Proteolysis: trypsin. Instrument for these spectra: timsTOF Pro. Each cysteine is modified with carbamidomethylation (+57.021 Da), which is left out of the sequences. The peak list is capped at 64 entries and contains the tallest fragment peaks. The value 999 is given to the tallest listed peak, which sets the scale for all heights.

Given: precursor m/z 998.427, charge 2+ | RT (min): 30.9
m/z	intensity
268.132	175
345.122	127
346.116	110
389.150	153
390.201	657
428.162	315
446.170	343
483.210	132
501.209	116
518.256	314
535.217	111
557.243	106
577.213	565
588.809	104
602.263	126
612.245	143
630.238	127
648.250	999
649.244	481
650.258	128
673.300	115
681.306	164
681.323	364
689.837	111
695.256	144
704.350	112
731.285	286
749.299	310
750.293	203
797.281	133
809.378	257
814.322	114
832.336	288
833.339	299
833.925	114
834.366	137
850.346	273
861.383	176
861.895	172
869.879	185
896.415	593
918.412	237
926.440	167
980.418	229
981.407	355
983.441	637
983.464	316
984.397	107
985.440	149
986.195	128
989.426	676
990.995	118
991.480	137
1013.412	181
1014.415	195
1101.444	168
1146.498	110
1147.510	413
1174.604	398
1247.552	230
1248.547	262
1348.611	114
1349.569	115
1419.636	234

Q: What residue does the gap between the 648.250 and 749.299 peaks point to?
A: The match is threonine (T): gap 101.049, residue mass 101.048.

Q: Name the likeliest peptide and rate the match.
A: CPSTMATTYSSGAYQDQK, almost certain, 99%

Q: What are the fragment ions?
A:
b3 345.12
y3 390.20
b4-H2O 428.16
b4 446.17
y4 518.26
internal YQDQ 535.22
b5 577.21
b6-H2O 630.24
b6 648.25
y5 681.32
b7-H2O 731.29
b7 749.30
y7 809.38
b8-H2O 832.34
b8-H2O M+1 833.34
b8 850.35
y16-NH3++ 861.38
y16++ 869.88
y8 896.42
y17++ 918.41
y9 983.44
precursor-H2O++ 989.43
b9 1013.41
b9 M+1 1014.42
y10 1146.50
y11 1247.55
y11 M+1 1248.55
y12 1348.61
y13 1419.64

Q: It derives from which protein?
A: P/Homo B domain-containing protein (EDS130_LOCUS12288, A0A814D267, Adineta ricciae), residues 360 to 377; the same sequence is also encoded elsewhere (other genes: 8).